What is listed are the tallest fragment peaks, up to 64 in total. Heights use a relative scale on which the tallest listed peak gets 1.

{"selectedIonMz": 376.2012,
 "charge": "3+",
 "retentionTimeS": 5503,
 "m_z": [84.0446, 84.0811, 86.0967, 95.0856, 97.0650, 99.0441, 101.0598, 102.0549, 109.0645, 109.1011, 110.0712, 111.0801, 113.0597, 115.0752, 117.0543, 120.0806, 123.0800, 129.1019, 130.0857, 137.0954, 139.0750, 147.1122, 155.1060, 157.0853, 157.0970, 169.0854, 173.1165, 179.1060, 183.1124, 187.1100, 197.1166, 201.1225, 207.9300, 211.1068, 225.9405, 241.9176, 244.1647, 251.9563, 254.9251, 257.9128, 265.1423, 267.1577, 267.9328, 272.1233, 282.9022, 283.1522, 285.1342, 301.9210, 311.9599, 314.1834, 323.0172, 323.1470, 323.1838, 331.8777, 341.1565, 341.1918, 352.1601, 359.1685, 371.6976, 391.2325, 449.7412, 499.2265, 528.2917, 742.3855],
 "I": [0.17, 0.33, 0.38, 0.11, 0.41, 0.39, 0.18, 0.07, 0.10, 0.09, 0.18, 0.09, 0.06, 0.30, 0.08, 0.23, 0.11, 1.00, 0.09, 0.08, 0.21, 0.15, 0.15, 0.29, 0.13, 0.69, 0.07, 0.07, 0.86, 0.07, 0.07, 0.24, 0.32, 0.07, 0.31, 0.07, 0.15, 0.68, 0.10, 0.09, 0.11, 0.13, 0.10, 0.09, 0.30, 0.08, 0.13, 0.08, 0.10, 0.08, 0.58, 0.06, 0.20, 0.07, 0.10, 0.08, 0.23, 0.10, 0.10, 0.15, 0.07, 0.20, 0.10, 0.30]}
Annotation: 147.11 [y1 +K], 244.16 [y2 +P], 391.23 [y3 +F], 528.29 [y4 +H], 314.18 [y5++ +V], 742.39 [y6 +D], 371.70 [y6++], 449.74 [y8++ +GV], 129.10 [y1-H2O], 130.09 [y1-NH3], 211.11 [b2-H2O], 102.05 [a1], 201.12 [a2], 84.04 [imm. E-H2O], 84.08 [imm. K-NH3], 110.07 [imm. H], 120.08 [imm. F]
Best hit: EVGVDVHFPK (0.99)
PTMs: none; Molecular formula: C52H79N13O15; Calculated monoisotopic mass: 1125.5819 Da; Share of listed intensity explained: 27%; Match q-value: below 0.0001; Measured neutral mass: 1125.582 Da

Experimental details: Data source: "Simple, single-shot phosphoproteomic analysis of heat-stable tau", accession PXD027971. The study covers Macaca mulatta and Rattus norvegicus. Sample conditions: material: dorsolateral prefrontal cortex; time: 15.5 years of age; age group: young; extract: heat-stable fraction, total lysate (unenriched). Protease used: trypsin. Spectra were acquired on Q Exactive.